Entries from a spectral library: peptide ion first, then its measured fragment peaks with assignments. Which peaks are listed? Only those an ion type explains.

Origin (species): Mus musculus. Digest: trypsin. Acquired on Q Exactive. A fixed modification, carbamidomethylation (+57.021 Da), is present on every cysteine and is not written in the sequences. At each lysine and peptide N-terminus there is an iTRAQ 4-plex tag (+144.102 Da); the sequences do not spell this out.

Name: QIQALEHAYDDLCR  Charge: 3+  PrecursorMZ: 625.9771
110.071   100 (imm H)
136.076   96 (imm Y)
145.108   27 (cleaved tag)
158.092   12 (y1-NH3)
175.119   56 (y1)
273.167   24 (b1)
386.253   13 (b2)
448.233   31 (y3)
482.769   21 (b7++)
509.283   14 (b8-H2O++)
514.310   43 (b3)
563.261   30 (y4)
585.348   49 (b4)
678.287   20 (y5)
698.432   18 (b5)
827.476   35 (b6)
841.351   43 (y6)
912.387   50 (y7)
1049.446   19 (y8)
Confidence: confident

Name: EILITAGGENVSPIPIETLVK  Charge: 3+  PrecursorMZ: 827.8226
145.108   24 (cleaved tag)
183.149   59 (int PI-CO)
211.144   28 (int PI)
244.092   16 (int EN)
246.156   13 (a1)
274.152   25 (b1)
291.215   83 (y1)
340.186   23 (int PIE)
387.236   37 (b2)
390.283   38 (y2)
441.234   13 (int PIET)
500.320   100 (b3)
503.368   16 (y3)
604.415   25 (y4)
613.404   56 (b4)
696.441   38 (b5-H2O)
714.453   17 (b5)
715.450   25 (y5-H2O)
733.459   25 (y5)
767.480   19 (b6-H2O)
842.514   13 (b7)
899.533   16 (b8)
943.595   67 (y7)
1028.579   14 (b9)
1142.621   12 (b10)
1153.731   21 (y9)
Confidence: probable

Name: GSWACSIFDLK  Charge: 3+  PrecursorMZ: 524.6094
120.081   60 (imm F)
145.108   14 (cleaved tag)
159.092   16 (imm W)
235.108   8 (int FD-CO)
263.103   8 (int FD)
289.163   7 (b2)
291.215   73 (y1)
404.299   100 (y2)
447.247   15 (a3)
475.243   30 (b3)
519.326   32 (y3)
546.280   37 (b4)
666.395   48 (y4)
706.313   11 (b5)
775.332   32 (b6-H2O)
793.341   14 (b6)
Confidence: confident

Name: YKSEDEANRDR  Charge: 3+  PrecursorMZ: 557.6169
145.109   26 (cleaved tag)
175.119   100 (y1)
290.146   11 (y2)
316.167   37 (y5++)
371.683   18 (y6-H2O++)
380.688   82 (y6++)
398.726   15 (b4++)
438.202   15 (y7++)
456.239   47 (b5++)
520.761   13 (b6++)
543.263   10 (y4-NH3)
551.612   43 (parent-H2O+++)
551.942   70 (parent-NH3+++)
614.301   9 (y5-NH3)
682.337   11 (y10++)
743.347   15 (y6-NH3)
748.865   36 (b10++)
796.444   9 (b4)
911.472   38 (b5)
Confidence: confident

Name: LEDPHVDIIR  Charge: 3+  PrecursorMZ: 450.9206
110.071   100 (imm H)
145.108   34 (cleaved tag)
158.092   15 (y1-NH3)
175.119   65 (y1)
207.124   20 (int PH-CO)
209.140   22 (int HV-CO)
230.199   9 (a1)
235.119   57 (int PH)
237.135   17 (int HV)
258.193   19 (b1)
271.176   18 (y2-NH3)
288.203   11 (y2)
328.186   8 (int VDI)
376.724   49 (y6++)
387.236   17 (b2)
401.287   49 (y3)
502.263   79 (b3)
516.314   57 (y4)
615.383   91 (y5)
752.442   25 (y6)
Confidence: confident

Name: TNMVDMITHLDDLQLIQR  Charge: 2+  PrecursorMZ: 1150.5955
110.071   13 (imm H)
145.109   8 (cleaved tag)
175.119   19 (y1)
218.161   13 (a1)
239.113   8 (int TH)
242.149   10 (int LQ)
246.156   12 (b1)
251.150   6 (int HL)
286.151   7 (y2-NH3)
303.177   7 (y2)
344.145   5 (int LDD)
352.197   5 (int ITH)
355.233   10 (int LQL)
357.177   5 (int DLQ)
360.200   47 (b2)
416.260   8 (y3)
463.246   42 (a3)
481.204   6 (int HLDD)
491.240   47 (b3)
529.346   7 (y4)
562.315   7 (a4)
590.309   27 (b4)
657.403   6 (y5)
705.336   100 (b5)
770.488   56 (y6)
836.374   22 (b6)
885.515   32 (y7)
949.455   7 (b7)
1000.545   11 (y8)
1032.495   9 (b8-H2O)
1113.619   13 (y9)
1250.687   14 (y10)
1351.735   15 (y11)
1595.855   6 (y13)
1710.885   7 (y14)
Confidence: confident